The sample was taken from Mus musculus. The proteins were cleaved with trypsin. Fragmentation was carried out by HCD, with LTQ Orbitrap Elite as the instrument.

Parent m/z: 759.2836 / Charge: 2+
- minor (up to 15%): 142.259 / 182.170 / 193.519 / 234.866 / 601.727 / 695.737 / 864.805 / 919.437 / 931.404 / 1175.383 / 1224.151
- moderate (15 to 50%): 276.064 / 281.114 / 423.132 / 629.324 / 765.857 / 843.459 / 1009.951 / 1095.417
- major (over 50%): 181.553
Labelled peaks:
276.06 → b2
423.13 → b3
1095.42 → y8
Candidate: DC[Carbamidomethyl]FGC[Carbamidomethyl]LREWC[Carbamidomethyl]D - 0.50